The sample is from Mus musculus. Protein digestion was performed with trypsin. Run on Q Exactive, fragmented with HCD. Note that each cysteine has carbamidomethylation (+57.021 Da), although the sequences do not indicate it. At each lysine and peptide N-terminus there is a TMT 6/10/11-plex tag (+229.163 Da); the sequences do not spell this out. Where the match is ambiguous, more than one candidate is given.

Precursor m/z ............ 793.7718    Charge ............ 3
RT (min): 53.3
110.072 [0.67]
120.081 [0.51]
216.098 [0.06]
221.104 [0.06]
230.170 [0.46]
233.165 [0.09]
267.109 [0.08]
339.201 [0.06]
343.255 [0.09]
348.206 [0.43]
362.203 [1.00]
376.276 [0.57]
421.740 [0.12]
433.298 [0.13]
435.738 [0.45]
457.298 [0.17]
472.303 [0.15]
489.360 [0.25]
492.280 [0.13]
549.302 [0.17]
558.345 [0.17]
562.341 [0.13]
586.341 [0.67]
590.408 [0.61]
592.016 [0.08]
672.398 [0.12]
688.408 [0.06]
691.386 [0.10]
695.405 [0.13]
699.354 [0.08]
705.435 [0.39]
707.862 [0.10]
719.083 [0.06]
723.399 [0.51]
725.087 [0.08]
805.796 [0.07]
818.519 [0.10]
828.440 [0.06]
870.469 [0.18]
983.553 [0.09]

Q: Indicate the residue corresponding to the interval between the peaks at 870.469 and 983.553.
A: The step is 113.084; leucine or isoleucine (L/I) has residue mass 113.084 and matches it.

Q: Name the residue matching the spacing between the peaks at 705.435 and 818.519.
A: A residue mass of 113.084, that of leucine or isoleucine (L/I), matches the observed gap of 113.084.

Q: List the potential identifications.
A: LNEHFLNTTDFLDTIK
Estimated confidence: 0.99

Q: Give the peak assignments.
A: 376.276 y1; 489.360 y2; 590.408 y3; 705.435 y4; 818.519 y5; 343.255 b1; 457.298 b2; 586.341 b3; 723.399 b4; 362.203 b4 2+; 870.469 b5; 435.738 b5 2+; 983.553 b6; 492.280 b6 2+; 549.302 b7 2+; 707.862 b10 2+; 688.408 y4-NH3; 699.354 b10-NH3 2+; 558.345 a3; 695.405 a4; 216.098 int(NT); 267.109 int(EH); 110.072 imm. H; 120.081 imm. F; 230.170 tag ion

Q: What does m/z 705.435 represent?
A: m/z 705.435 is identified as y4, representing the last 4 residues (DTIK), charge 1+.

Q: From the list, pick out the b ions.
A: b1, b2, b3, b4, b5, b6, b7 and b10.

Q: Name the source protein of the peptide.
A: Isocitrate dehydrogenase [NADP], mitochondrial (Idh2, P54071), residues 427 to 442.